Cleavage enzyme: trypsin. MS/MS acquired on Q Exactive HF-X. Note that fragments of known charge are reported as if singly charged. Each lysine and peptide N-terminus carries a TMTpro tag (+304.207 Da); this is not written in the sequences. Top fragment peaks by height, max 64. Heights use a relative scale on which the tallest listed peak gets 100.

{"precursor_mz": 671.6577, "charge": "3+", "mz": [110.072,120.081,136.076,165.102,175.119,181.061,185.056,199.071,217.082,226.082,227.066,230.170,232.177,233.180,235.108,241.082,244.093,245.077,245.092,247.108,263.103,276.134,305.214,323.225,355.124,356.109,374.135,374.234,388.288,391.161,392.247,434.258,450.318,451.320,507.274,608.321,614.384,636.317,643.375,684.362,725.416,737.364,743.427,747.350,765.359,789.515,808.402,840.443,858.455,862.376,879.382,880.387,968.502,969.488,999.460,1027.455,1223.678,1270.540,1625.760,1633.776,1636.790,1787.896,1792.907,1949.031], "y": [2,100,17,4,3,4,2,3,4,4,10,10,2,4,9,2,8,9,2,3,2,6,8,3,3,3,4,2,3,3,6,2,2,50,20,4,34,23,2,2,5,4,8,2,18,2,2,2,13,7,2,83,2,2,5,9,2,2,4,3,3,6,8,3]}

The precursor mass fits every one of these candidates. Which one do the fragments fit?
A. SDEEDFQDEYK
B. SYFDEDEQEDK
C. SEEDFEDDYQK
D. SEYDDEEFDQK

A: SDEEDFQDEYK. In terms of matched b and y ions, the counts are 11 for A, 2 for B, 3 for C and 3 for D.

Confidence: 0.99
Identified fragments: y1 +K = 451.32, y2 +Y = 614.38, y3 +E = 743.43, y4 +D = 858.46, b1 +S = 392.25, b2 +D = 507.27, b3 +E = 636.32, b4 +E = 765.36, b5 +D = 880.39, b6 +F = 1027.46, b8 +QD = 1270.54, y3-H2O = 725.42, y4-H2O = 840.44, y5-H2O = 968.50, y5-NH3 = 969.49, b4-H2O = 747.35, b5-H2O = 862.38, a3 = 608.32, a4 = 737.36, a6 = 999.46, int. DE-CO = 217.08, int. DE-H2O = 227.07, int. DF-CO = 235.11, int. QD = 244.09, int. DE = 245.08, int. DF = 263.10, int. FQ = 276.13, int. DFQ = 391.16, imm(F) = 120.08, imm(Y) = 136.08, intact tag = 305.21